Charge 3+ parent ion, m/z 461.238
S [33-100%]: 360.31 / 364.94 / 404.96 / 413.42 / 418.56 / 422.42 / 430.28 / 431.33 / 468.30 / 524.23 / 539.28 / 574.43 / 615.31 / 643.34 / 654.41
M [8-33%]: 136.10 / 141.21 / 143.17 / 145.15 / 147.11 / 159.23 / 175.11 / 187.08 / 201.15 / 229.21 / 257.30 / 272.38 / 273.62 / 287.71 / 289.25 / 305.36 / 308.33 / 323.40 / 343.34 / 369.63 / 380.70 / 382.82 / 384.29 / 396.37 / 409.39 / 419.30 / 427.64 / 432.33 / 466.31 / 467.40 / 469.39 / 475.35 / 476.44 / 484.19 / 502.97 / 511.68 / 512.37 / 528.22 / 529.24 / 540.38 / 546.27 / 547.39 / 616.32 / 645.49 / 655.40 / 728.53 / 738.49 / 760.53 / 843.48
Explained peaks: 175.11 (y1), 289.25 (y2), 145.15 (y2²⁺), 360.31 (y3), 431.33 (y4), 546.27 (y5), 273.62 (y5²⁺), 615.31 (y6), 308.33 (y6²⁺), 728.53 (y7), 364.94 (y7²⁺), 843.48 (y8), 422.42 (y8²⁺), 468.30 (b1), 539.28 (b2), 654.41 (b3), 418.56 (b5²⁺), 476.44 (b6²⁺), 467.40 (b6-H2O²⁺), 502.97 (b7-H2O²⁺), 136.10 (Imm-Y), 432.33 (y4 iso1), 469.39 (b1 iso1), 540.38 (b2 iso1), 616.32 (y6 iso1), 655.40 (b3 iso1)
Candidate sequences:
1. [+304.2054]-YADLS[-18.0106]DAANR | 80%
2. [+304.2054]-YADLSD[-18.0106]AANR | 5%
The fragments leave the site open.
Measured neutral mass: 1380.692 Da

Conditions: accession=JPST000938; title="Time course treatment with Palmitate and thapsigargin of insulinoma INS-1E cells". Species: Rattus rattus. Rat INS-1E insulinoma cells were treated with palmitate or thapsigargin over a time course (0, 4, 16, 24 h) in biological duplicate, each set labelled with iTRAQ 8-plex. The study maps the beta-cell proteome response to lipotoxicity and ER stress. Experimental condition: material: INS-1E insulinoma cells; strain: INS-1E. The protease used was trypsin. Run on LTQ Orbitrap Velos, fragmented with CID. Fragment tolerance: 0.5 m/z.